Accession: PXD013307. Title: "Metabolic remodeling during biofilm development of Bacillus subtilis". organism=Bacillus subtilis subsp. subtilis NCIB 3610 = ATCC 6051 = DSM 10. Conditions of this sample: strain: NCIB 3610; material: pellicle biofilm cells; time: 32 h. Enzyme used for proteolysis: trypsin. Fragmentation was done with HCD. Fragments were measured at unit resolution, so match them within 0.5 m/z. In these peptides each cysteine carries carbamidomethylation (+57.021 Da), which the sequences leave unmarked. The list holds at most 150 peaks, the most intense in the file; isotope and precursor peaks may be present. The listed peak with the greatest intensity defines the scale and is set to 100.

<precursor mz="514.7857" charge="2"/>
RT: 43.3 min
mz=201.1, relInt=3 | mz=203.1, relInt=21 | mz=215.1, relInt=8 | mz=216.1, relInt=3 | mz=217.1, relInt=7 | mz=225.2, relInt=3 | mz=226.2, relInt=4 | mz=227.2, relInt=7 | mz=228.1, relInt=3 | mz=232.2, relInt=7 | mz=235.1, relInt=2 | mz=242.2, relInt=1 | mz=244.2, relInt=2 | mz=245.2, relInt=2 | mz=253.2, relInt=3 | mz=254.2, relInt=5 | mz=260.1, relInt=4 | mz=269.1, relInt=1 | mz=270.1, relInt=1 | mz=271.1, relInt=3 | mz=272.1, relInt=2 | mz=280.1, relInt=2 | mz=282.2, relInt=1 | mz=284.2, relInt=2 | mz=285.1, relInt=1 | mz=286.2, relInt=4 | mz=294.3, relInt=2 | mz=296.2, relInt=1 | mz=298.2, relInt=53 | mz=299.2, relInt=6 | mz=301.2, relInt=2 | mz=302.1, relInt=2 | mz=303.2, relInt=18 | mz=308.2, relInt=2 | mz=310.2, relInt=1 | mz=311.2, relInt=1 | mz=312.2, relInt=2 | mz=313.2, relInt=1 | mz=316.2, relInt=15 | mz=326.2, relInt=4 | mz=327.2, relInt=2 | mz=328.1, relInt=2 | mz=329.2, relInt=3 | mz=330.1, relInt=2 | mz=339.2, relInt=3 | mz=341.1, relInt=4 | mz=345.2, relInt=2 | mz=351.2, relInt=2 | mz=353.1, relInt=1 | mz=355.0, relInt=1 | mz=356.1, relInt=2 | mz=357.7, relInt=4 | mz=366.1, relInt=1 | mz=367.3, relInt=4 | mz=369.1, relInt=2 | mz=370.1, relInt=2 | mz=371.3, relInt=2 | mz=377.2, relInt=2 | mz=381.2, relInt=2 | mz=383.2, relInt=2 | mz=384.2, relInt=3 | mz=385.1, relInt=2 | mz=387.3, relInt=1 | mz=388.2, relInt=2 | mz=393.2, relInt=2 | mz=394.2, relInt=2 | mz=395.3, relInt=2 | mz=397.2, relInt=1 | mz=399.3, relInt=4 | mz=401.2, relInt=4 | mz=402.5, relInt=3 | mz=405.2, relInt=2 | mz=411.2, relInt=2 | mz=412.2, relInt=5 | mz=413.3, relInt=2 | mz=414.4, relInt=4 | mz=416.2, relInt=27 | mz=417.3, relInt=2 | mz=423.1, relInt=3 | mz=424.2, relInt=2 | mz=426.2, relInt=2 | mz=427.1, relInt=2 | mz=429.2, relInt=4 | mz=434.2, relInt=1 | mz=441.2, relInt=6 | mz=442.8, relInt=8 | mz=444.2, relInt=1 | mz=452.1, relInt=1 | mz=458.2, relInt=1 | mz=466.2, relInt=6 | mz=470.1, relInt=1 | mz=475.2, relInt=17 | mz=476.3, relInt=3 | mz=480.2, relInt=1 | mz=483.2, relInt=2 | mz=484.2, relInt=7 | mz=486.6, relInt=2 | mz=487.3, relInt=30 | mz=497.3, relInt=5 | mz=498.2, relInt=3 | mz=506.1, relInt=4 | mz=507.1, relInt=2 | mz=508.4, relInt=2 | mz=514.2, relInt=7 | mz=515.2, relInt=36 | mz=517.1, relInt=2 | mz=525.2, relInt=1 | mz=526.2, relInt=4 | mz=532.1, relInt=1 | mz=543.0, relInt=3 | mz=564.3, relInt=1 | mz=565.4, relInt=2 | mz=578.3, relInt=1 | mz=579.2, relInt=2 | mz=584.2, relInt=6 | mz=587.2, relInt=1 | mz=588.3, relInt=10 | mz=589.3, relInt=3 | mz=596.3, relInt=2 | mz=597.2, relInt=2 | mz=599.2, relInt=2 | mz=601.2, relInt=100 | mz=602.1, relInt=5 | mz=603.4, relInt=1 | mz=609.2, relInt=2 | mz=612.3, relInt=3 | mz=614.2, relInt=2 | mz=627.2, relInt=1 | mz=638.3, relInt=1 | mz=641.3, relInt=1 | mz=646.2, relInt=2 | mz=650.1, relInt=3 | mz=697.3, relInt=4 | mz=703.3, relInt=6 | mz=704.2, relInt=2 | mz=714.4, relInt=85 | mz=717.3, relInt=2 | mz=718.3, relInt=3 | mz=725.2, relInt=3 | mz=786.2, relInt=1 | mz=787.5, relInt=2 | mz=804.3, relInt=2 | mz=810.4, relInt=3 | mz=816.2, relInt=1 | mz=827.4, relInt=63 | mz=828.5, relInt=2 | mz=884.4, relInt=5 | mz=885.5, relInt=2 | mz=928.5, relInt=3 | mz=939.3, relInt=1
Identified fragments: a3 at 298.2, y4 at 475.2, y5 at 588.3, b4 at 441.2, y6 at 703.3, b3 at 326.2, y2 at 260.1, b2 at 225.2, b4-H2O at 423.1, y4 isotope at 476.3, y5 isotope at 589.3, y6 isotope at 704.2
Best match: (pyro)-QITDISQLK
Certainty: 0.90
Alternative assignments: none in contention
Modified residues: cyclisation to pyroglutamate on the N-terminus; Theoretical neutral mass: 1027.5550 Da; Intensity explained: 14%; Protein: Pantothenate synthetase (panC, P52998); Organism: Bacillus subtilis; Measured neutral mass: 1027.557 Da; Order not shown by the fragments: Q1-I2, S6-Q7, L8-K9